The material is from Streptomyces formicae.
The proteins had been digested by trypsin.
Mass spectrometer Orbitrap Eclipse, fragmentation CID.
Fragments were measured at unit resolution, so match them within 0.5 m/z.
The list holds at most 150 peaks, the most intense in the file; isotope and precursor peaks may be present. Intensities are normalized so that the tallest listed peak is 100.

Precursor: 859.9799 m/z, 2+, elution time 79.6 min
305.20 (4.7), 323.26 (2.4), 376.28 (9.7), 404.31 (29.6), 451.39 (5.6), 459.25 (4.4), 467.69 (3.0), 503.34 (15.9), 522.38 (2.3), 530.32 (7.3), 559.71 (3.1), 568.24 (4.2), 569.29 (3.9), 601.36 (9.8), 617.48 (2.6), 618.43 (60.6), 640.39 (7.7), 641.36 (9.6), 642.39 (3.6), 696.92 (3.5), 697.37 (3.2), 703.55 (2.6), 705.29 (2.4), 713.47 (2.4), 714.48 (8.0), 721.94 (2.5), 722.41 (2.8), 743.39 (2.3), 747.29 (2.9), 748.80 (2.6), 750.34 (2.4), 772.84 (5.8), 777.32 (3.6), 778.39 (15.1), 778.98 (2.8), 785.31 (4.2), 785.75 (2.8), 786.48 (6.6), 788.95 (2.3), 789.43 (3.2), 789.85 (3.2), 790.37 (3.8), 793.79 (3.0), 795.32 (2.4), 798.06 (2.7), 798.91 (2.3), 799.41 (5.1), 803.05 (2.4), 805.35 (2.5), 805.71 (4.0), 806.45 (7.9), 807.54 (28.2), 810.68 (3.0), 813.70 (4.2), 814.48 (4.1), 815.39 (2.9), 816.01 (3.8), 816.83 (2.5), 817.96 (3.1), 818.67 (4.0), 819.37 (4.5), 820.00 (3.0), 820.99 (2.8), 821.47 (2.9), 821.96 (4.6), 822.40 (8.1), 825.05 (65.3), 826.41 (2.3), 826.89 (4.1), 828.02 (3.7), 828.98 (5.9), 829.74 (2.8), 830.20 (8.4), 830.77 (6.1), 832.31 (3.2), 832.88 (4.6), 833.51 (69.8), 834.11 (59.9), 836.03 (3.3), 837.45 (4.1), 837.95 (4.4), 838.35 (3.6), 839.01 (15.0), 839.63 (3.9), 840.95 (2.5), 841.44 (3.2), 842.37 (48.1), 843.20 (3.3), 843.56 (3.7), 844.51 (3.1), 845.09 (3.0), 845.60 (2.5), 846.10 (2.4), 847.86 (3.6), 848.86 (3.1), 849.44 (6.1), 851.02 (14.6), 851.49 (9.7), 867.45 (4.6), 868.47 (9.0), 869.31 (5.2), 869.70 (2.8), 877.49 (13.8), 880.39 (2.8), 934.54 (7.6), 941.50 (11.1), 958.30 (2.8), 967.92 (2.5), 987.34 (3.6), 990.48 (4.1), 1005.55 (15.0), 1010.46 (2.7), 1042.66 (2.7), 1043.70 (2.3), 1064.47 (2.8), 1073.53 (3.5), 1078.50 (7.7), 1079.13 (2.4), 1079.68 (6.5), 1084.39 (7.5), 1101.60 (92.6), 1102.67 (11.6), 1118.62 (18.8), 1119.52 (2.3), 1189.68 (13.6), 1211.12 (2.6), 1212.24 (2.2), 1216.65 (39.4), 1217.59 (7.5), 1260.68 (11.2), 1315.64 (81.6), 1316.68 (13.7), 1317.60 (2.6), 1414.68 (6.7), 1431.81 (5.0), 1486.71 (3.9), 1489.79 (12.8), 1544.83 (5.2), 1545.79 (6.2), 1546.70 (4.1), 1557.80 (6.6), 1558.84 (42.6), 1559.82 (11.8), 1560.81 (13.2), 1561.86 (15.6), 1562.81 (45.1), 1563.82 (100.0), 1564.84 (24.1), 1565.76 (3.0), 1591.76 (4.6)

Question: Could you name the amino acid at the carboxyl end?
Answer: Arginine, i.e. R.

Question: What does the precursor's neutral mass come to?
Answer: A neutral mass of 1717.945 Da follows from (m/z − 1.00728) × 2.

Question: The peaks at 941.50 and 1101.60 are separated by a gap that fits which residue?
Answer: A gap of 160.10 fits cysteine (C) with carbamidomethylation, residue mass 160.03.

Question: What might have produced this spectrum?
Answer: (+304.21)-VVDC(+57.02)VGALAAGNLR
Estimated probability: 0.99

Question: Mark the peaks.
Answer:
a1	376.28
b1	404.31
y4	459.25
b2	503.34
y5	530.32
y6	601.36
b3	618.43
y7-NH3	697.37
y7	714.48
b4	778.39
y9	842.37
y9 iso1	843.20
precursor-H2O++	851.02
b5	877.49
b6	934.54
y10	941.50
b7	1005.55
y11	1101.60
y11 iso1	1102.67
b8	1118.62
b8 iso1	1119.52
b9	1189.68
y12	1216.65
y12 iso1	1217.59
b10	1260.68
y13	1315.64
y13 iso1	1316.68
b12	1431.81
b13	1544.83
b13 iso1	1545.79

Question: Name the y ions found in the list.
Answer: y4, y5, y6, y7, y9, y10, y11, y12 and y13.

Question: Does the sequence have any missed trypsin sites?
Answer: Zero.

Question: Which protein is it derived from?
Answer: Uncharacterized protein (KY5_6404c, A0A291QIL1), residues 20 to 33.

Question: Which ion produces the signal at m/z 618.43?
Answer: m/z 618.43: b3, the first 3 residues (VVD), charge 1+.